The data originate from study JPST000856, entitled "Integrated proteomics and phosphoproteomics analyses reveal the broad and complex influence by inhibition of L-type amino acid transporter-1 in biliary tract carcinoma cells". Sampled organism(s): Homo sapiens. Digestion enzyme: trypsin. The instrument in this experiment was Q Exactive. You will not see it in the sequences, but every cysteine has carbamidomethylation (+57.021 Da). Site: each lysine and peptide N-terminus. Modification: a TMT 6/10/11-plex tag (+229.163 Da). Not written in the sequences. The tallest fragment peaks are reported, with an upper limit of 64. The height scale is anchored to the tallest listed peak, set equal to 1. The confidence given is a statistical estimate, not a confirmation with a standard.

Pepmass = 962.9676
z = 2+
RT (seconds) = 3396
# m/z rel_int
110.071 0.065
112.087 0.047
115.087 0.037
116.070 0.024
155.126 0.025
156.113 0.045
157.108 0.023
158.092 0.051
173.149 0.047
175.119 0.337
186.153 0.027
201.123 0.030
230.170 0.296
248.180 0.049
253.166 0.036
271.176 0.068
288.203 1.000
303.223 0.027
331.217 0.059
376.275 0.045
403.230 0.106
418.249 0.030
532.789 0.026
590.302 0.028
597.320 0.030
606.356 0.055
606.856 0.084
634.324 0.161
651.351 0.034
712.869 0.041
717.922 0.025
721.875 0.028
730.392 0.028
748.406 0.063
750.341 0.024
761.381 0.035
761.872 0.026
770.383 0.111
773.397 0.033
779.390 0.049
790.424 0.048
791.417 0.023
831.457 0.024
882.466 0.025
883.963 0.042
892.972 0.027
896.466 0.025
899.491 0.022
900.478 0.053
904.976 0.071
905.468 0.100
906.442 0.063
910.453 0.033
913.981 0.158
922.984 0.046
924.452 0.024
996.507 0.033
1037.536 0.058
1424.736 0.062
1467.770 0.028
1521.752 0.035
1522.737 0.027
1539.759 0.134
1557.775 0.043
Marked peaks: y(1)+ (175.12) | y(2)+ (288.20) | y(3)+ (403.23) | y(7)+ (831.46) | b(1)+ (331.22) | b(2)+ (418.25) | b(4)+ (634.32) | b(5)+ (790.42) | y(1)-H2O+ (157.11) | y(1)-NH3+ (158.09) | y(2)-NH3+ (271.18) | y(8)-H3PO4+ (900.48) | y(9)-H3PO4+ (1037.54) | y(10)-H3PO4++ (597.32) | b(5)-NH3+ (773.40) | b(6)-NH3+ (910.45) | b(7)-H3PO4+ (996.51) | b(11)-H3PO4+ (1424.74) | b(11)-H3PO4++ (712.87) | b(12)-H3PO4+ (1539.76) | b(12)-H3PO4++ (770.38) | a(1)+ (303.22) | p-H3PO4++ (913.98) | int(LS) (201.12) | imm H (110.07) | imm R-NH3 (112.09) | cleaved tag (230.17)
Sequence: TSTDRHS(ph)LSLDDIR 0.95
Modifications: phosphorylation on S7
Theoretical neutral mass: 1923.9254 Da
Error: -2.5 ppm
Explained intensity: 68%
Bond coverage: 8 of 13
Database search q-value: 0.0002
Protein's organism: Homo sapiens
Precursor neutral mass: 1923.921 Da
Order not fixed by the main ion series: T3-D4, H6-S7, L8-D11